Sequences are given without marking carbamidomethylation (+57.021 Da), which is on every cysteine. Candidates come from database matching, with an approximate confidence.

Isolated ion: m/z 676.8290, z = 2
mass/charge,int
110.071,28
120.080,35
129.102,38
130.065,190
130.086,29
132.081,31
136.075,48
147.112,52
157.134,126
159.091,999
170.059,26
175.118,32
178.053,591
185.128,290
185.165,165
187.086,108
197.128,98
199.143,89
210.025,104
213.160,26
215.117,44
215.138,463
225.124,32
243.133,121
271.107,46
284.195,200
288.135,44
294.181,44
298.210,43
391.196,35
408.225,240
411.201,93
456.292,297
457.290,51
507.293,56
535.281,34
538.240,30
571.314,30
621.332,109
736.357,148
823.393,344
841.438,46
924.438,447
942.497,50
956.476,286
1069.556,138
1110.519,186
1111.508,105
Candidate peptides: {"ELWTSDNVNFK": "secure, 99%"}
Modified residues: none; Mass error: +1.9 ppm; Share of listed intensity explained: 51%; Bonds covered: 9 of 10; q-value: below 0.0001; Protein's organism: Amycolatopsis mediterranei; Neutral mass: 1351.643 Da; Order not shown by the fragments: E1-L2
Peak annotations: 147.112 (y1), 294.181 (y2), 408.225 (y3), 507.293 (y4), 621.332 (y5), 736.357 (y6), 823.393 (y7), 924.438 (y8), 1110.519 (y9), 243.133 (b2), 129.102 (y1-H2O), 130.086 (y1-NH3), 391.196 (y3-NH3), 225.124 (b2-H2O), 411.201 (b3-H2O), 215.138 (a2), 288.135 (int WT), 120.080 (imm. F), 159.091 (imm. W)
Probable second peptide in the scan: AIVIDGNVDPALR, charge 2, m/z 676.88; its peaks: 175.118 (y1), 185.128 (b2), 284.195 (b3), 456.292 (y4), 956.476 (y9), 1069.556 (y10)

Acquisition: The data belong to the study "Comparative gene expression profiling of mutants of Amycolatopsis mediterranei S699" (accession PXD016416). Sampled organism(s): Amycolatopsis mediterranei S699. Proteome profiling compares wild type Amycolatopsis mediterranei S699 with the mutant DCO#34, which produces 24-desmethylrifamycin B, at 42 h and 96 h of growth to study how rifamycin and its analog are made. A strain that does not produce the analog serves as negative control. Experimental condition: material: cells. The protease here was trypsin. Measurements were performed with Q Exactive as the instrument.